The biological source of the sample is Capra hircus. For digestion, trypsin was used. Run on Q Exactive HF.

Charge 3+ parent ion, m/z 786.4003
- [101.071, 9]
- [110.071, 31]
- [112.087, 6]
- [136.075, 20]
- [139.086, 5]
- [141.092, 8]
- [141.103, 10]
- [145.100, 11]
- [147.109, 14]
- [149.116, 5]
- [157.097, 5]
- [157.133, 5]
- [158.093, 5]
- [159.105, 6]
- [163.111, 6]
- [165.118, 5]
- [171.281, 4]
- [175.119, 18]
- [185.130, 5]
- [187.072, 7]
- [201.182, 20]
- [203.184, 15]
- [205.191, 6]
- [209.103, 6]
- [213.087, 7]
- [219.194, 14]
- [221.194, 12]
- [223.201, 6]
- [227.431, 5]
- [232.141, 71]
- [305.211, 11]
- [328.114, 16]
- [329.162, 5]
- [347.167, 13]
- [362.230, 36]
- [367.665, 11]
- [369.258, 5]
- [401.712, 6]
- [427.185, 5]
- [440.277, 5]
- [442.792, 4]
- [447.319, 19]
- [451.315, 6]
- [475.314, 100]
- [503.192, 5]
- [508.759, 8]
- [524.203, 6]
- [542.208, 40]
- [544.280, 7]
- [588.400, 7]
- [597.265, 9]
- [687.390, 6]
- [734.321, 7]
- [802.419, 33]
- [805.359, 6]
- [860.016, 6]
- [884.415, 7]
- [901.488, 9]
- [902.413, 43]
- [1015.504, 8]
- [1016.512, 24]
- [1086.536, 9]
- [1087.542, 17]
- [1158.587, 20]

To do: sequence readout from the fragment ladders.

A neutral mass of 2356.179 Da follows from the precursor at m/z 786.4003 with charge 3+.

For the y series, read from the C-terminus and start from water plus a proton (19.018):
y1 175.119: +156.101 = R
y2 232.141: +57.022 = G
y3 347.167: +115.026 = perhaps D
y5 597.265: +250.098 = perhaps S + Y (order unknown)
y6 734.321: +137.056 = H
y7 805.359: +71.038 = A
y8 902.413: +97.054 = P
y9 1015.504: +113.091 = L/I
y10 1086.536: +71.032 = A
The whole peptide (MH+) lies 1270.65 above the last y ion, matching an unresolved gap

b ladder, starting at 1.007 for a proton, read from the N-terminus:
b1 362.230: +361.223 = G with the terminal +304.21
b2 475.314: +113.084 = L/I
b4 687.390: +212.076 = perhaps D + P (order unknown)
b5 802.419: +115.029 = D
b6 901.488: +99.069 = V
b7 1016.512: +115.024 = D
b8 1087.542: +71.030 = A
b9 1158.587: +71.045 = A

The complement of y 1086.536 lies 113.07 from b 1158.587: L/I

Putting the steps together: [iTRAQ8plex]-GL<212.076>DVDAALALPAH<250.098><115.026>GR. This is not a full sequence. L stands for leucine or isoleucine, which have the same mass.

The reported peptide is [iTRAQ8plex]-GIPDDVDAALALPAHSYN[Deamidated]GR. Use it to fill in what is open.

Gap 212.076 -> PD (212.080)
Gap 250.098 -> SY (250.095)
Gap 115.026 -> N[Deamidated] (115.027)
Peptide mass: 2356.197 Da (calculated).

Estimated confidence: 0.99
Explained peaks: 110.07 is imm H; 112.09 is imm R-NH3; 136.08 is imm Y; 157.13 is int AL-CO; 158.09 is y1-NH3+; 175.12 is y1+; 185.13 is int AL; 187.07 is int DA; 209.10 is int AH; 213.09 is int PD; 232.14 is y2+; 305.21 is intact tag; 328.11 is int PDD; 347.17 is y3+; 362.23 is b1+; 367.67 is y6++; 427.19 is int PDDV; 447.32 is a2+; 475.31 is b2+; 542.21 is int PDDVD; 597.27 is y5+; 687.39 is b4+; 734.32 is y6+; 802.42 is b5+; 805.36 is y7+; 884.42 is y8-H2O+; 901.49 is b6+; 902.41 is y8+; 1015.50 is y9+; 1016.51 is b7+; 1086.54 is y10+; 1087.54 is b8+; 1158.59 is b9+